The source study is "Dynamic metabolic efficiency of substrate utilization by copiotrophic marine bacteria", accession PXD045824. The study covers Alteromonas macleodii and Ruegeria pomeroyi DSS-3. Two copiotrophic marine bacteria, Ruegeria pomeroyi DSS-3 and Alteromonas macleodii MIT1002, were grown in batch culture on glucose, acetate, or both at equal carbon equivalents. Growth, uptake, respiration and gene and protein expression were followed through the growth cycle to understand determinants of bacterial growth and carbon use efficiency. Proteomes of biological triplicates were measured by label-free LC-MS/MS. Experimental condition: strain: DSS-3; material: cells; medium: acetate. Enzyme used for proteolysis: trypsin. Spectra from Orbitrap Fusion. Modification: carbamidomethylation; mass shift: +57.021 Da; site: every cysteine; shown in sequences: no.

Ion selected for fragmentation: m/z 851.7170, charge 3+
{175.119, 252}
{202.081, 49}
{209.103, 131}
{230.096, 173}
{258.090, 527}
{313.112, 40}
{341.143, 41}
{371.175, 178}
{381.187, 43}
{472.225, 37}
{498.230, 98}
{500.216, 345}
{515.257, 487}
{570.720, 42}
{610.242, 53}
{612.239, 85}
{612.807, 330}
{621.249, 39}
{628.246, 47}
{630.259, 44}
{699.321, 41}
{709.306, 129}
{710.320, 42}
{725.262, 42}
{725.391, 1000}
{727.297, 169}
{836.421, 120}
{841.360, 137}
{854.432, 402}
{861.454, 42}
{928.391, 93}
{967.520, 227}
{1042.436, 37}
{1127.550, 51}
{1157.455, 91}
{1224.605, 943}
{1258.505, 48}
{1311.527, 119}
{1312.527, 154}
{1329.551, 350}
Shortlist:
#1 HAATCSVNSNDTAPCIEPLPQDR [99%]
Mods: only the fixed ones | Elemental formula: C103H165N33O39S2 | Theoretical neutral mass: 2552.1384 Da | Share of listed intensity explained: 93% | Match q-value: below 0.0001 | Source protein: Poly(3-hydroxyalkanoate) polymerase family protein (SPO0112, Q5LWS0) | Protein positions: 108-130 | Taxon: Ruegeria pomeroyi | Precursor neutral mass: 2552.129 Da
Interpreted peaks:
{175.119, 252} = y(1)
{202.081, 49} = NS internal
{209.103, 131} = b(2)
{230.096, 173} = PC-CO internal
{258.090, 527} = PC internal
{313.112, 40} = unassigned
{341.143, 41} = PQD internal
{371.175, 178} = PCI internal
{381.187, 43} = b(4)
{472.225, 37} = unassigned
{498.230, 98} = y(4)-NH3
{500.216, 345} = PCIE internal
{515.257, 487} = y(4)
{570.720, 42} = b(11)-NH3++
{610.242, 53} = b(6)-H2O
{612.239, 85} = unassigned
{612.807, 330} = y(10)++
{621.249, 39} = b(12)-NH3++
{628.246, 47} = b(6)
{630.259, 44} = unassigned
{699.321, 41} = unassigned
{709.306, 129} = b(7)-H2O
{710.320, 42} = unassigned
{725.262, 42} = unassigned
{725.391, 1000} = y(6)
{727.297, 169} = unassigned
{836.421, 120} = y(7)-H2O
{841.360, 137} = b(8)
{854.432, 402} = y(7)
{861.454, 42} = unassigned
{928.391, 93} = b(9)
{967.520, 227} = y(8)
{1042.436, 37} = b(10)
{1127.550, 51} = y(9)
{1157.455, 91} = b(11)
{1224.605, 943} = y(10)
{1258.505, 48} = b(12)
{1311.527, 119} = b(13)-H2O
{1312.527, 154} = b(13)-NH3
{1329.551, 350} = b(13)